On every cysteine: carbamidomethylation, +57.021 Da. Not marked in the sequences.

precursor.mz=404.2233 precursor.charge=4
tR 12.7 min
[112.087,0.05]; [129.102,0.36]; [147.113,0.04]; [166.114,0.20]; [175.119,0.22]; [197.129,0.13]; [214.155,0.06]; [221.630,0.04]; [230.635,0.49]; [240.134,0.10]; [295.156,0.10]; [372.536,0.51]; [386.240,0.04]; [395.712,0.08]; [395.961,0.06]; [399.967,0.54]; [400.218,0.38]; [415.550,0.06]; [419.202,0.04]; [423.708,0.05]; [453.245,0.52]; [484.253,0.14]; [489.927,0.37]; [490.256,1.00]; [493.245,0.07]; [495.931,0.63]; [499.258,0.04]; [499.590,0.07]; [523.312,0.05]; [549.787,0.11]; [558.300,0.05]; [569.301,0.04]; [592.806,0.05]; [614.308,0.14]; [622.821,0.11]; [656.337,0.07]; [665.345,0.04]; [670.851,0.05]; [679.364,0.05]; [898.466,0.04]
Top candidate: KQLELRQEEERR
Estimated probability: 0.99
Could also be: none close
PTMs: none | Matched intensity: 63% | Protein: Non-POU domain-containing octamer-binding protein (NONO, Q15233) | Protein positions: 338-349 | Protein's organism: Homo sapiens | Observed mass: 1612.864 Da
Interpreted peaks:
ion	m/z
Imm-R-NH3	112.087
y2(2+)	166.114
y1	175.119
y3-H2O(2+)	221.630
y3(2+)	230.635
b2-NH3	240.134
y4(2+)	295.156
y8(3+)	372.536
precursor-NH3(4+)	399.967
precursor-NH3(4+) isotope	400.218
y9(3+)	415.550
y6(2+)	423.708
y10(3+)	453.245
y7-NH3(2+)	493.245
y11(3+)	495.931
y8-NH3(2+)	549.787
y8(2+)	558.300
b9-NH3(2+)	569.301
y9-NH3(2+)	614.308
y9(2+)	622.821
y10-NH3(2+)	670.851
y10(2+)	679.364

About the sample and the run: Origin (species): Homo sapiens. Experimental condition: strain: HEK293T; material: cells; treatment: MAGED2 R446C bait; genotype: MAGED2 R446C. Digestion protease: trypsin. Acquired with HCD fragmentation.